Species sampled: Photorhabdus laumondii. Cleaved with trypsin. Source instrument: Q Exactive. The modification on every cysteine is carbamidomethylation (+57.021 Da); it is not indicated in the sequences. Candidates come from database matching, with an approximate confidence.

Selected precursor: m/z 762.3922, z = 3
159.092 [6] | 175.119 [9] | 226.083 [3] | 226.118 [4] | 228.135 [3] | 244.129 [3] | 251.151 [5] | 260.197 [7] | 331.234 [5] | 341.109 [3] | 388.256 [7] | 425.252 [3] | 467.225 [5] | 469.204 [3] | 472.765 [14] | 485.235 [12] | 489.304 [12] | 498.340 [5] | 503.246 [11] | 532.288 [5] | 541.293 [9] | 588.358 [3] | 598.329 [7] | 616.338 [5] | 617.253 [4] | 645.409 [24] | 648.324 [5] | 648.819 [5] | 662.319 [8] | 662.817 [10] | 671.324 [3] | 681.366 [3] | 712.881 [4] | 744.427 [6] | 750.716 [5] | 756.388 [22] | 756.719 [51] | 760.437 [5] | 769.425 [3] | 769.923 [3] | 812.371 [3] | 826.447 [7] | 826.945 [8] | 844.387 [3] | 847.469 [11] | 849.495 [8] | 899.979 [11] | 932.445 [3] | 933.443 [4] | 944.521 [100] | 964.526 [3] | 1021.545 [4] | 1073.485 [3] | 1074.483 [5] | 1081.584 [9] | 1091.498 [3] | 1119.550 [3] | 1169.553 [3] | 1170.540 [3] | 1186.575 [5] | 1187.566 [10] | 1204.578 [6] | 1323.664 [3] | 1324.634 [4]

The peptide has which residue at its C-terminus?
Arginine, R.

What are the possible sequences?
QDDKFNLTELHPSDFPLLR (prob. 0.99)

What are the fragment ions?
- 175.119: y1
- 498.340: y4
- 645.409: y5
- 760.437: y6
- 847.469: y7
- 944.521: y8
- 472.765: y8^2+
- 1081.584: y9
- 541.293: y9^2+
- 712.881: y12^2+
- 769.425: y13^2+
- 826.447: y14^2+
- 899.979: y15^2+
- 1021.545: y17^2+
- 681.366: y17^3+
- 1091.498: b9
- 1204.578: b10
- 671.324: b11^2+
- 532.288: y9-H2O^2+
- 226.083: b2-H2O
- 341.109: b3-H2O
- 469.204: b4-H2O
- 617.253: b5-NH3
- 844.387: b7-NH3
- 1073.485: b9-H2O
- 1074.483: b9-NH3
- 1186.575: b10-H2O
- 1187.566: b10-NH3
- 662.319: b11-H2O^2+
- 662.817: b11-NH3^2+
- 812.371: b14-NH3^2+
- 756.388: precursor-H2O^3+
- 756.719: precursor-NH3^3+
- 228.135: internal NL
- 244.129: internal DK
- 251.151: internal LH
- 769.923: y13^2+ M+1
- 826.945: y14^2+ M+1